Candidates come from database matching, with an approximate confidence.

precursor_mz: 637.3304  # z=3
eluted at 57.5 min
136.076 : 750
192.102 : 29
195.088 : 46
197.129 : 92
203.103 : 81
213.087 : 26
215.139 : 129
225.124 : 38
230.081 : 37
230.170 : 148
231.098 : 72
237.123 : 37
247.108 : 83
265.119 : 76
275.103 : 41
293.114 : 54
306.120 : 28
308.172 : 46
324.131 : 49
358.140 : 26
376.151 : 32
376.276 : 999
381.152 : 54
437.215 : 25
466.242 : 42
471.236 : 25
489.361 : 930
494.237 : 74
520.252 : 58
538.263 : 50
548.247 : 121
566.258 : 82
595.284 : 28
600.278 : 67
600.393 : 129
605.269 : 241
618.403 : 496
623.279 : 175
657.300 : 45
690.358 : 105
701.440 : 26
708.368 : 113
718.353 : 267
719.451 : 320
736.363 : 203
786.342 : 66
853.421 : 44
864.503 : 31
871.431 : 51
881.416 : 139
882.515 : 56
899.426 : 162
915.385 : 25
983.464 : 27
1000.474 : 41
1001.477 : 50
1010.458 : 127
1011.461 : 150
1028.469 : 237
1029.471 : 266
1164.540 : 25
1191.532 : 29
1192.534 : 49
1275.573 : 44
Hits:
1. ELGEHGLYEYTELK[TMT6plex] | firm
Theoretical neutral mass: 1908.9672 Da
Bonds covered: 9 of 13
Observed mass: 1908.969 Da
Order not shown by the fragments: E1-H5
Interpreted peaks: 376.28 is y1, 489.36 is y2, 618.40 is y3, 719.45 is y4, 882.52 is y5, 566.26 is b5, 623.28 is b6, 736.36 is b7, 899.43 is b8, 1028.47 is b9, 1191.53 is b10, 600.39 is y3-H2O, 701.44 is y4-H2O, 864.50 is y5-H2O, 225.12 is b2-H2O, 548.25 is b5-H2O, 605.27 is b6-H2O, 718.35 is b7-H2O, 881.42 is b8-H2O, 1010.46 is b9-H2O, 215.14 is a2, 538.26 is a5, 595.28 is a6, 708.37 is a7, 871.43 is a8, 1000.47 is a9, 195.09 is internal-HG, 203.10 is internal-TE-CO, 213.09 is internal-TE-H2O, 231.10 is internal-TE, 237.12 is internal-YT-CO, 247.11 is internal-YT-H2O, 265.12 is internal-YT, 275.10 is internal-YE-H2O, 293.11 is internal-YE, 306.12 is internal-GEH-H2O, 308.17 is internal-HGL, 324.13 is internal-GEH, 381.15 is internal-GEHG, 437.22 is internal-LGEH, 471.24 is internal-HGLY, 136.08 is immonium Y, 230.17 is tag ion, 1001.48 is a9 M+1, 1011.46 is b9-H2O M+1, 1029.47 is b9 M+1

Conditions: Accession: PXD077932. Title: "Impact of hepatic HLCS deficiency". Species of origin: Mus musculus. Sample details: run type: fraction series; material: liver; genotype: Hlcs floxed; time: 24 h fasted; tmt mix: eGFP-injected control and iCre-injected Hlcs liver knockout; fraction: 23. Proteolysis: trypsin. These are HCD spectra acquired on Orbitrap Fusion Lumos.